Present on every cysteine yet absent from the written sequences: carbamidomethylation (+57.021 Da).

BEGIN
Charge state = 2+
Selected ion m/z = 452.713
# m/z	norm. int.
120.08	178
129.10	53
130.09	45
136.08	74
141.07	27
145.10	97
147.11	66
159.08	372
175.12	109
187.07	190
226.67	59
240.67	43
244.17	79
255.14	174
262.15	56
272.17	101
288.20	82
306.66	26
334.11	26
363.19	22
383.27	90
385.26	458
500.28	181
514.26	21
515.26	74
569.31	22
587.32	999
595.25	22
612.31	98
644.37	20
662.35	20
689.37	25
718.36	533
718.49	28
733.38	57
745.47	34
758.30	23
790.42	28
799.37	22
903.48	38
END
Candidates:
- DAMSDLPR (confidence 0.99)
Modified residues: none
Matched intensity: 68%
Residues the ladder does not order: D1-A2
Assigned peaks:
159.08  a_2+
175.12  y_1+
187.07  b_2+
255.14  y_2-NH3+
272.17  y_2+
334.11  int MSD
385.26  y_3+
500.28  y_4+
569.31  y_5-H2O+
587.32  y_5+
718.36  y_6+

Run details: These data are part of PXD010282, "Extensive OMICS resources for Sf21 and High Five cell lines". The study covers Spodoptera frugiperda and Trichoplusia ni. Experimental condition: strain: High Five; material: cells; extract: tryptic peptides, high pH reversed-phase prefractionated; method: MaxQuant Andromeda peak list, HCD FTMS. The digest was prepared with trypsin. Where isotope peaks gave a fragment's charge, it was converted to its singly charged m/z.